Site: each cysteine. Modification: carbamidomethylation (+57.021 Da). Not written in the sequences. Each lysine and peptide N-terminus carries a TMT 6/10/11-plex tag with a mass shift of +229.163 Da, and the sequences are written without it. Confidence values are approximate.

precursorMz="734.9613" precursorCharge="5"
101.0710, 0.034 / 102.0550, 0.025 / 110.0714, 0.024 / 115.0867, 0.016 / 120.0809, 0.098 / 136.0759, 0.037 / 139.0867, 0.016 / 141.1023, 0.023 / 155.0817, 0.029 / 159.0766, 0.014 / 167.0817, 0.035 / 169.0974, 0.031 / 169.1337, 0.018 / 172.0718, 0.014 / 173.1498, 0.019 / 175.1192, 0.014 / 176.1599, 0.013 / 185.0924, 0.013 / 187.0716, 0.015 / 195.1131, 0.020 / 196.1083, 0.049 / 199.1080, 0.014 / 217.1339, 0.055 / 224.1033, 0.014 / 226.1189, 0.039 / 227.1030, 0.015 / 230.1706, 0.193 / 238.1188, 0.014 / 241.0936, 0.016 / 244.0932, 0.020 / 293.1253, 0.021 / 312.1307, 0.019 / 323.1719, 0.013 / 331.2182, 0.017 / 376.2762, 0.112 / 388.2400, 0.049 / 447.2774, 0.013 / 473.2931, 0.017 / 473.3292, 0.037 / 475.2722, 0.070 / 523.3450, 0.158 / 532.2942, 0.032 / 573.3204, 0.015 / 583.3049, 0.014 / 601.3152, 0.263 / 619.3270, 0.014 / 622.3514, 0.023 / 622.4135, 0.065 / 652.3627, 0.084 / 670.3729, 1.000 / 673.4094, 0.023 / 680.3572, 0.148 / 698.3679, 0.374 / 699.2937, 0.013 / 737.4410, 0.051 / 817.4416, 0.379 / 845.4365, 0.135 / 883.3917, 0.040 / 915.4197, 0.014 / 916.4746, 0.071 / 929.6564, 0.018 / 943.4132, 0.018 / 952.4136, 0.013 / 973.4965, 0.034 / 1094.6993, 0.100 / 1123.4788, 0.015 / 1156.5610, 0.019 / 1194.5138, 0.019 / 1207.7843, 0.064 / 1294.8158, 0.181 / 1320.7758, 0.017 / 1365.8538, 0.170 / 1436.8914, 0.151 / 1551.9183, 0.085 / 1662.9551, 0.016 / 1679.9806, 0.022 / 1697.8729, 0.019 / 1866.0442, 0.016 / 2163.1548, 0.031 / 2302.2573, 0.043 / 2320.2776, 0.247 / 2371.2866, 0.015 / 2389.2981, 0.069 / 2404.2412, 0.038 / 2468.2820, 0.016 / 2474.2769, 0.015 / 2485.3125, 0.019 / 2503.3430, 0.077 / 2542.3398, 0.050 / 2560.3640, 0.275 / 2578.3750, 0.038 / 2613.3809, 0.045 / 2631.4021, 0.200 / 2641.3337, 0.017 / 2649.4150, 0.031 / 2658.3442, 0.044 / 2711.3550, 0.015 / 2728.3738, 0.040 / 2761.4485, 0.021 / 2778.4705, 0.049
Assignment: TGSGS(+79.97)PFAGNS(+79.97)PAREGEQDAASLKDVFK
Assignment confidence: 0.99
Also possible: -
Explained intensity: 42% | Bond coverage: 18 of 27 | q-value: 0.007 | Measured neutral mass: 3669.770 Da
Interpreted peaks: 101.07 (immonium Q), 102.06 (immonium E), 120.08 (immonium F), 230.17 (whole tag), 331.22 (b1+), 376.28 (y1+), 388.24 (b2+), 447.28 (a3+), 475.27 (b3+), 523.35 (y2+), 532.29 (b4+), 601.32 (b5-H3PO4+), 622.41 (y3+), 673.41 (int(SLKD)), 698.37 (b6-H3PO4+), 699.29 (b5+), 737.44 (y4+), 845.44 (b7-H3PO4+), 915.42 (a7+), 916.47 (b8-H3PO4+), 943.41 (b7+), 973.50 (b9-H3PO4+), 1094.70 (y5+), 1207.78 (y6+), 1294.82 (y7+), 1365.85 (y8+), 1436.89 (y9+), 1551.92 (y10+), 1662.96 (y11-NH3+), 1679.98 (y11+), 1866.04 (y13+), 2302.26 (y17-NH3+), 2468.28 (y18-H2O+), 2711.36 (y21-NH3+), 2728.37 (y21+)

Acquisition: The sample is from Homo sapiens. Conditions of this sample: strain: iPSC line with NKX2-1 GFP and SFTPC tdTomato reporters; material: iPSC-derived alveolar epithelial type 2 cells; genotype: doxycycline-inducible KRAS G12D in AAVS1; extract: phosphopeptide enrichment; tmt mix: doxycycline vs vehicle. The enzyme used for digestion was trypsin. The spectra were recorded on Q Exactive HF-X. Charge deconvolution was applied to those fragments whose charge was readable.